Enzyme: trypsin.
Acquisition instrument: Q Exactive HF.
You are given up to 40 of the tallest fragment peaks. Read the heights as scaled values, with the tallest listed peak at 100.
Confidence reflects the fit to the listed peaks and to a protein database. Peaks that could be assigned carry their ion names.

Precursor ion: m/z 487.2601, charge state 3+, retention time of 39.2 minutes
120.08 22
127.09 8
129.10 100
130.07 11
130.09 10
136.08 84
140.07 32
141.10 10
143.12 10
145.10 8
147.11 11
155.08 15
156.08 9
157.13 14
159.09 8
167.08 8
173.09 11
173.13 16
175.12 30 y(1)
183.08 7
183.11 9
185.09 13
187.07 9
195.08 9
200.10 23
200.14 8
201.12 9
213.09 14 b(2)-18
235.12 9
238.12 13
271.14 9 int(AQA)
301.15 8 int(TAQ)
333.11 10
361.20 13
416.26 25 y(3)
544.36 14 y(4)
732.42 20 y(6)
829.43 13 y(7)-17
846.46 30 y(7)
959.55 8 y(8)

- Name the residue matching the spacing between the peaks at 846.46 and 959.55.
  They sit 113.09 apart, and that matches leucine or isoleucine (L/I) (residue mass 113.08).

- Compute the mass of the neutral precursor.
  Result 1458.758 Da; calc: (m/z − 1.00728) × 3.

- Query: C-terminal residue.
  The residue is arginine (R).

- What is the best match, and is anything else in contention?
  ETAQAINGMKLQR (confidence 99%)

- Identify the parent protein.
  Large ribosomal subunit protein uL22 (rpl17, Q6MY48, Aspergillus fumigatus), residues 38 to 50; it is shared, with other genes numbering 11.

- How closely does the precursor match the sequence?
  By calculation the m/z is 487.2610, which means an error of -1.9 ppm.

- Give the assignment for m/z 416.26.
  At m/z 416.26: y(3), corresponding to the last 3 residues (LQR), charge 1+.

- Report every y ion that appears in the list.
  y1, y3, y4, y6, y7 and y8.